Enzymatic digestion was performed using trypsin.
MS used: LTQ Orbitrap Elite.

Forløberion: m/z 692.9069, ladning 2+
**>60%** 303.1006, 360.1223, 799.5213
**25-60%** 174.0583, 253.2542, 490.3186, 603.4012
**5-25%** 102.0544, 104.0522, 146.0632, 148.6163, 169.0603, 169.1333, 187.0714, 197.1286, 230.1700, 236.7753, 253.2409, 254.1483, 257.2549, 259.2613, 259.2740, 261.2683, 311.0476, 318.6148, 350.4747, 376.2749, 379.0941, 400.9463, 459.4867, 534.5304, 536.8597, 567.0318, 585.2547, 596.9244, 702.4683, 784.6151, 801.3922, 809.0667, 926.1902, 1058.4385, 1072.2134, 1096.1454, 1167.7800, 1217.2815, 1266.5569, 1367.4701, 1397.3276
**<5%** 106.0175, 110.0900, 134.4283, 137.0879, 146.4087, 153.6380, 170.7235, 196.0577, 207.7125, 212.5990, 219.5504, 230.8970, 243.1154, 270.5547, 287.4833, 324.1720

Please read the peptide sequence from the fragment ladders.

Neutral mass 1383.799 Da (precursor m/z 692.9069, 2+).

y series, C-terminal end first, starting from the mass of water plus a proton (19.018):
y1 376.2749: +357.2571 = K(+229.16)
y2 490.3186: +114.0437 = N
y3 603.4012: +113.0826 = L/I
y4 702.4683: +99.0671 = V
y5 799.5213: +97.0530 = P
From: last y ion; to: whole peptide (MH+); difference: 585.29 = an open gap

b series | from N-terminus | start H+ (1.007):
b1 174.0583: +173.0510 = M with the terminal +42.01
b2 303.1006: +129.0423 = E
b3 360.1223: +57.0217 = G

Given the precursor mass, the b ion at 360.1223 and the y ion at 799.5213 break bonds that are 226.17 apart: possibly L/I + L/I

What the steps support is [+42.0106]-MEG[gap 226.17]PVLNK[+229.1629]; they leave the rest open. L stands for leucine or isoleucine, which have the same mass.

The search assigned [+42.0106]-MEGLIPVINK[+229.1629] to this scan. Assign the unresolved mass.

The gap of 226.17 is LI, calculated 226.168.
The peptide's calculated mass is 1383.800 Da.

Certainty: very strong, 99%
Interpreted peaks:
m/z 376.27: y1
m/z 490.32: y2
m/z 603.40: y3
m/z 702.47: y4
m/z 799.52: y5
m/z 174.06: b1
m/z 303.10: b2
m/z 360.12: b3
m/z 146.06: a1
m/z 169.06: EG-H2O internal
m/z 169.13: PV-CO internal
m/z 187.07: EG internal
m/z 197.13: PV internal
m/z 102.05: Imm-E
m/z 104.05: Imm-M
m/z 230.17: intact tag